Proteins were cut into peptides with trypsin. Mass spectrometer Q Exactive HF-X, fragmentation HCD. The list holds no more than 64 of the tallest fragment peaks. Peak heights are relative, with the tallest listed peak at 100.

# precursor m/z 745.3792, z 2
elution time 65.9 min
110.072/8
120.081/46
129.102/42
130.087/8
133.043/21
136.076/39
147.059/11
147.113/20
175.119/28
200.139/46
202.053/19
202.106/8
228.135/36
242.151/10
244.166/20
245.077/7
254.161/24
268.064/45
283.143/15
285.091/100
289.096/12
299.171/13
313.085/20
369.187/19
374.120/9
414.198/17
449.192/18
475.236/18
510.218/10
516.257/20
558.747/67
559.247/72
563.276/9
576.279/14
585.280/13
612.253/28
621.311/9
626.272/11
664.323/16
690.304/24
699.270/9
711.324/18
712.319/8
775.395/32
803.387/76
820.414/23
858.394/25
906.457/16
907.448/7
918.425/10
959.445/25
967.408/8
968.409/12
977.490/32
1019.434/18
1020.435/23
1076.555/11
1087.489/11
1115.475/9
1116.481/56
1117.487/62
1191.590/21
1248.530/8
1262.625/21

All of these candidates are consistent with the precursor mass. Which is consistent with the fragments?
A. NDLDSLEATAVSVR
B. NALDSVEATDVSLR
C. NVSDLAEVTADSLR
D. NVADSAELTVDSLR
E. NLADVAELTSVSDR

E. Looking at matched b and y ions, we get 3 for A, 5 for B, 1 for C, 1 for D and 11 for E.

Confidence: very high, 99%
Peak annotations: [(175.119, "y1"), (200.139, "a2"), (228.135, "b2"), (299.171, "b3"), (414.198, "b4"), (563.276, "y5"), (664.323, "y6"), (906.457, "y8"), (977.490, "y9"), (1076.555, "y10"), (1191.590, "y11"), (1262.625, "y12")]